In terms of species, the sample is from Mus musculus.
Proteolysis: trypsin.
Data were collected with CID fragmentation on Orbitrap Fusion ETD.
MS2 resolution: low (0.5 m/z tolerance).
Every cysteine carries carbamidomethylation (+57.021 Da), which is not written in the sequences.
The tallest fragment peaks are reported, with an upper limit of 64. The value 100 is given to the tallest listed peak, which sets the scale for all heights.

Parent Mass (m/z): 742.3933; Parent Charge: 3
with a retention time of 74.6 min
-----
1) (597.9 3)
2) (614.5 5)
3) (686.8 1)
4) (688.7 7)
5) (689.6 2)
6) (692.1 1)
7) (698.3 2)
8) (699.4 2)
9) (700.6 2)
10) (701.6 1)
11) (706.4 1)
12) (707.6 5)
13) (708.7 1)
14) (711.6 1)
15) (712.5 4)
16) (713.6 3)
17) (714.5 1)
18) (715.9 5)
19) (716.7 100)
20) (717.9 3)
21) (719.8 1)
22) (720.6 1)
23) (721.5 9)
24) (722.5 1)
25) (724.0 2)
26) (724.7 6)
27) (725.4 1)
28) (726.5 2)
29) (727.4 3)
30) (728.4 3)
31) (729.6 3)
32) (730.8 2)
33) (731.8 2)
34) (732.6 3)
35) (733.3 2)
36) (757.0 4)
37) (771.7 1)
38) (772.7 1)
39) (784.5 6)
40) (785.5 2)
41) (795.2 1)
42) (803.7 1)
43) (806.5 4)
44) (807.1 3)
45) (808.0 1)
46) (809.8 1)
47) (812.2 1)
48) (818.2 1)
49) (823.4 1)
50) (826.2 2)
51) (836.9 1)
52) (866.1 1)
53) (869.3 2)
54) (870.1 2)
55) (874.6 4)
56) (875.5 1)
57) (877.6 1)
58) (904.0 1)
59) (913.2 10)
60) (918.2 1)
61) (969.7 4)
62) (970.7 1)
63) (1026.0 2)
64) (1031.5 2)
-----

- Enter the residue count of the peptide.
  It contains 20 residues.

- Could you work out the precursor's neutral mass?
  Neutral mass = 3 × (m/z − 1.00728) = 2224.158 Da.

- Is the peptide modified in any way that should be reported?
  Yes, list carbamylation on the N-terminus.

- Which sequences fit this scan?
  (carb)-MLISSEDVLHSWAVPSLGLK
Chance of being right: 0.85

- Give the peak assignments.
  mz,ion
597.9,y_11^2
614.5,y_6
721.5,b_12^2
757.0,b_13^2
784.5,y_8
785.5,y_8 isotope
806.5,b_14^2
913.2,y_17^2
969.7,y_18^2